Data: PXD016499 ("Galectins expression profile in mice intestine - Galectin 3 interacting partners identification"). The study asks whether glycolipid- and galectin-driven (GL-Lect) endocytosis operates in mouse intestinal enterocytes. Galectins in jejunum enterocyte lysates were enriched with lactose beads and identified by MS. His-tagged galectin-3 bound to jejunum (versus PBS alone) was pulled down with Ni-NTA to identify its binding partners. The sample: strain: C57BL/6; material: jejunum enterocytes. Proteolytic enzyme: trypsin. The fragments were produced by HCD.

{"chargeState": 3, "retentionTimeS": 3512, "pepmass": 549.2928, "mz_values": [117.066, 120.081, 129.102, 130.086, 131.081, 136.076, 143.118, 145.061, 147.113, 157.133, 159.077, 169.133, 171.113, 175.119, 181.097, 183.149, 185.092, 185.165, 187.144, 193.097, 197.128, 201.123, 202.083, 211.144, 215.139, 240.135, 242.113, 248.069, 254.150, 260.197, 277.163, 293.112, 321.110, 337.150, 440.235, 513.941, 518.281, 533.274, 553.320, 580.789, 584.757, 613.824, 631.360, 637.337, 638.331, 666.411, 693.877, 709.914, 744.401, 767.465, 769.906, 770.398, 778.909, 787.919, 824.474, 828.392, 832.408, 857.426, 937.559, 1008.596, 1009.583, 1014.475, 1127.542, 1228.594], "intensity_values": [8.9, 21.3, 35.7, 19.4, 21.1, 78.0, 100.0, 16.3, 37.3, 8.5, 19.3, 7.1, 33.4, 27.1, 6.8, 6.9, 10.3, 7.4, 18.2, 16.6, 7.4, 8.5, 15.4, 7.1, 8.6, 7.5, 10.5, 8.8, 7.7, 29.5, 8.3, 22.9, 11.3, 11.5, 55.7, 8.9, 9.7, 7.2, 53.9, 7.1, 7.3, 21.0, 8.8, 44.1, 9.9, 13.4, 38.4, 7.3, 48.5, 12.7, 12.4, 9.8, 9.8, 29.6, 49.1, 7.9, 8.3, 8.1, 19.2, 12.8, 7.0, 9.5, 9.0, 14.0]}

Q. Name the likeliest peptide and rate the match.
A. ASTLLRDEELEEIK
ID confidence: 99%

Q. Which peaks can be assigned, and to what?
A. {"129.102": "y1-H2O", "130.086": "y1-NH3", "131.081": "a2", "147.113": "y1", "159.077": "b2", "242.113": "b3-H2O", "260.197": "y2", "518.281": "y4", "580.789": "y9++", "631.360": "y5", "637.337": "y10++", "693.877": "y11++", "744.401": "y12++", "778.909": "y13-H2O++", "787.919": "y13++"}